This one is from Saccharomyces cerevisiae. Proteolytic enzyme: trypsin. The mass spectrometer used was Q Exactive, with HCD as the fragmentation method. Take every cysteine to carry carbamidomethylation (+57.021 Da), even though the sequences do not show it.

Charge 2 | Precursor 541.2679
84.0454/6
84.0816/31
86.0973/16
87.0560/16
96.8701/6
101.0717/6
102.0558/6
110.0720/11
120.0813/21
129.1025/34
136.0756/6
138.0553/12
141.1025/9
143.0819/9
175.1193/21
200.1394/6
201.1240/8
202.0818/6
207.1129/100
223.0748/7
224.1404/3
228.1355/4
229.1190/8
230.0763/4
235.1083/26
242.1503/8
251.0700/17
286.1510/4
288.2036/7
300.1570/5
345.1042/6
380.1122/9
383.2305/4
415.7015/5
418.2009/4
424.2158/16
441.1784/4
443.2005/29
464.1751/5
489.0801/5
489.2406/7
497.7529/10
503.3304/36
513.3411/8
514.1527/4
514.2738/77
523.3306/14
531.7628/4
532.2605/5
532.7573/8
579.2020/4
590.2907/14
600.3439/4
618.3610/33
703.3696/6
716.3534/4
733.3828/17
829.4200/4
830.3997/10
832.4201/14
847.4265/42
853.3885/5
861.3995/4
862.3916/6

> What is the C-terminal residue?
R, that is, arginine.

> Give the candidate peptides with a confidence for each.
SFNDN(+0.98)SKIR
Match confidence: 99%

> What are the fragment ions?
* 207.1129 = a_2
* 847.4265 = y_7
* 503.3304 = y_4
* 618.3610 = y_5
* 84.0816 = imm. K-NH3
* 235.1083 = b_2
* 120.0813 = imm. F
* 175.1193 = y_1
* 733.3828 = y_6
* 87.0560 = imm. N
* 424.2158 = y_7++
* 86.0973 = imm. L/I
* 830.3997 = y_7-NH3
* 497.7529 = y_8++
* 532.7573 = precursor-NH3++
* 489.2406 = y_8-NH3++
* 288.2036 = y_2
* 202.0818 = int. ND-CO
* 345.1042 = int. NDN(+0.98)
* 532.2605 = precursor-H2O++
* 415.7015 = y_7-NH3++
* 464.1751 = b_4
* 716.3534 = y_6-NH3
* 829.4200 = y_7-H2O
* 230.0763 = int. ND
* 579.2020 = b_5
* 600.3439 = y_5-H2O

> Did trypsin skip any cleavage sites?
Missed cleavage count: 1; located after K7.

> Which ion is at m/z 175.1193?
The signal at m/z 175.1193 is annotated y_1: the last residue (R), charge 1+.